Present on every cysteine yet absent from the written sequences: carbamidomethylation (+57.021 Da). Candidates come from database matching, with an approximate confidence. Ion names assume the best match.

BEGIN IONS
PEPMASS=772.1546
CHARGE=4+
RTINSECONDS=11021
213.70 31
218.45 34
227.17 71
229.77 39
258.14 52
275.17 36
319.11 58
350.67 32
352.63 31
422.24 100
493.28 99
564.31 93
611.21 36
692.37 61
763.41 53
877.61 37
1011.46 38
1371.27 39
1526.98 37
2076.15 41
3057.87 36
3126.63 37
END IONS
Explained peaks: 227.17 = b2, 258.14 = y2-NH3, 275.17 = y2, 422.24 = y3, 493.28 = y4, 564.31 = y5, 692.37 = y6, 763.41 = y7
Candidate: LLGNMIVIM(ox)MGHHLGKEFTPSAQAAFQK (0.30); else LLGNM(ox)IVIMMGHHLGKEFTPSAQAAFQK (0.30); else LLGNMIVIMM(ox)GHHLGKEFTPSAQAAFQK (0.30)

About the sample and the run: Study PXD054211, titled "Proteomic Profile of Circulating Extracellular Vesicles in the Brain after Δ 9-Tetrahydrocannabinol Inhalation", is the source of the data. Species: Rattus norvegicus. Sample details: strain: Wistar; material: cerebrospinal fluid extracellular vesicles; extract: size-exclusion EV isolation, RIPA lysis, tryptic digest. Protein cleavage by trypsin. The mass spectrometer was Q Exactive HF-X.